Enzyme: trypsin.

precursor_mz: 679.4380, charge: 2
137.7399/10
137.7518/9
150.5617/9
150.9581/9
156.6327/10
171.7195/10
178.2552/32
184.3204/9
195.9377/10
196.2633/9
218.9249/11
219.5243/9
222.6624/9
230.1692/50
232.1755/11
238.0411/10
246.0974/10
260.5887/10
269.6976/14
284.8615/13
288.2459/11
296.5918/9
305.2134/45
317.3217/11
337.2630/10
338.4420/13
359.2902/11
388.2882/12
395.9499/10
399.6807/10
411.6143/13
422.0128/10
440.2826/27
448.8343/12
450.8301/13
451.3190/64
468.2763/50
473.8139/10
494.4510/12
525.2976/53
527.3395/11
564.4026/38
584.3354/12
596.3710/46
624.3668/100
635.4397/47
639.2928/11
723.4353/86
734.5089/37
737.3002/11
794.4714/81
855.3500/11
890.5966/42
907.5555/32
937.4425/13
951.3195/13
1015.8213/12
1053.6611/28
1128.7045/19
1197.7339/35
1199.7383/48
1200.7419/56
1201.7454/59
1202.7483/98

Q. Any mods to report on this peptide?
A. Yes: a TMTpro tag on the N-terminus and a TMTpro tag on K7.

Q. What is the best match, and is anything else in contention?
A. [+304.2071]-YGVVALK[+304.2071]
Probability correct: 0.99

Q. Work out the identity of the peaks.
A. y1+ 451.3190; y2+ 564.4026; y3+ 635.4397; y4+ 734.5089; y6+ 890.5966; b1+ 468.2763; b2+ 525.2976; b3+ 624.3668; b4+ 723.4353; b5+ 794.4714; b6+ 907.5555; a1+ 440.2826; a3+ 596.3710; cleaved tag 305.2134

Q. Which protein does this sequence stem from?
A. Collagen alpha-3(VI) chain (COL6A3, P12111), residues 364 to 370.

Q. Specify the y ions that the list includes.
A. y1, y2, y3, y4 and y6.